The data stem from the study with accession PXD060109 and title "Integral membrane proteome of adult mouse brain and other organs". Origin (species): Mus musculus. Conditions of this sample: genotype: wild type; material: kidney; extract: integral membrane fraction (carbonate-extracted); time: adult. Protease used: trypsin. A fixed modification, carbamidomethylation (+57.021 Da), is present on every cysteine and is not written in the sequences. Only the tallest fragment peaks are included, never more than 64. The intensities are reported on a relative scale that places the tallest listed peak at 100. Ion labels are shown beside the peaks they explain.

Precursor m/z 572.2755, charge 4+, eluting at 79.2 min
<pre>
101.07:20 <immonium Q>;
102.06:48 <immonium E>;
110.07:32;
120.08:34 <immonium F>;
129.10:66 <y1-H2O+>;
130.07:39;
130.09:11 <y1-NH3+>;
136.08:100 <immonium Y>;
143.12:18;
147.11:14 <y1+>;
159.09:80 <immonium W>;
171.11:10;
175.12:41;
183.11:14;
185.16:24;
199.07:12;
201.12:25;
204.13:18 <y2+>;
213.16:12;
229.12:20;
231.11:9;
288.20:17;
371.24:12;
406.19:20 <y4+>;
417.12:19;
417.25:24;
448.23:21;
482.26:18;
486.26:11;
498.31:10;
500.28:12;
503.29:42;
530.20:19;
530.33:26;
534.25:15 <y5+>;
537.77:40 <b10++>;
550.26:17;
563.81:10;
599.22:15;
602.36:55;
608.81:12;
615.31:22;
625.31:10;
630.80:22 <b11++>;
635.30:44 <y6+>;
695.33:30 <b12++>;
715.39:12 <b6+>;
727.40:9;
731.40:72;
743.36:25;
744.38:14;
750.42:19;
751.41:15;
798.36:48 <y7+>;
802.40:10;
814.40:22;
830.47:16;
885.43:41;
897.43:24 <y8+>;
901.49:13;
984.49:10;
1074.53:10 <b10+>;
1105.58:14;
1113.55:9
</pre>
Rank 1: KRPDFASSGQWEVYTQSN[+0.9840]GK, probability 95%
Share of listed intensity explained: 42%
Cleavages seen: 10 of 19
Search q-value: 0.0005
From protein: Dimethylaniline monooxygenase [N-oxide-forming] 2 (Fmo2, Q8K2I3)
Protein's organism: Mus musculus